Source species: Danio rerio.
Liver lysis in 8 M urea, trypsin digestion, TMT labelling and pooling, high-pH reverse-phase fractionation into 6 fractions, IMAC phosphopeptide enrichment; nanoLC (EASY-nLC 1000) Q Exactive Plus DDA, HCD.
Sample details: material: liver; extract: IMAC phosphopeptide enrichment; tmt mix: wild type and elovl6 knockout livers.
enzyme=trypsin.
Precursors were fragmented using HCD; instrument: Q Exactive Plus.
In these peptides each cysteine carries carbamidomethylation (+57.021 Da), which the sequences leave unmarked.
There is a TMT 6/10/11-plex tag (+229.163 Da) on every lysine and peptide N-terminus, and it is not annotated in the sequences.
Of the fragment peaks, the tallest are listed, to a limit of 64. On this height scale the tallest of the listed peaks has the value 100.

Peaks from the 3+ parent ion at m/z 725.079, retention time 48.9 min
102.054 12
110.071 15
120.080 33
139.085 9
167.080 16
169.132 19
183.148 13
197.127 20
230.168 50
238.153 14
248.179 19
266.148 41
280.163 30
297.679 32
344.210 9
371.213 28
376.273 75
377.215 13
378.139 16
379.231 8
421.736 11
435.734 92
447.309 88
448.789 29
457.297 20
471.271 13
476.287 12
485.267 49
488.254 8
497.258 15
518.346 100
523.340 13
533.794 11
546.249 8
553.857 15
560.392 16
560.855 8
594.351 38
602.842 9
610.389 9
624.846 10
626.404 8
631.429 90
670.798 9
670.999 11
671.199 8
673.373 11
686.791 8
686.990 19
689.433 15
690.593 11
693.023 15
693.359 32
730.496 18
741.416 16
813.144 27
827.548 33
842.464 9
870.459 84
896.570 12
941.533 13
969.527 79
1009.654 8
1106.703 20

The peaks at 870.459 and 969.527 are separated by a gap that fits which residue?
Spacing 99.068 -> valine (V), residue mass 99.068.

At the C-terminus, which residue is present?
Lysine, i.e. K.

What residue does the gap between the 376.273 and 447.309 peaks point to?
The spacing comes out at 71.036. That corresponds to alanine (A), residue mass 71.037.

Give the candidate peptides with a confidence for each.
NLHFEVPLS[Phospho]PVIAAK
Match confidence: almost certain

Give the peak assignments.
- immonium E, 102.05
- immonium H, 110.07
- immonium F, 120.08
- internal VP-CO, 169.13
- internal VP, 197.13
- tag ion, 230.17
- b3++, 297.68
- b1, 344.21
- b4++, 371.21
- y1, 376.27
- internal PLS[Phospho], 378.14
- b5++, 435.73
- y2, 447.31
- y7-H3PO4++, 448.79
- b2, 457.30
- b6++, 485.27
- y3, 518.35
- b7++, 533.79
- y9-H3PO4++, 553.86
- b3, 594.35
- y9++, 602.84
- b9-H3PO4++, 624.85
- y4, 631.43
- b10-H3PO4++, 673.37
- y5, 730.50
- b4, 741.42
- y6, 827.55
- a5, 842.46
- b5, 870.46
- y7-H3PO4, 896.57
- a6, 941.53
- b6, 969.53
- y8-H3PO4, 1009.65
- y9-H3PO4, 1106.70

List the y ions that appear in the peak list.
y1, y2, y3, y4, y5, y6 and y9.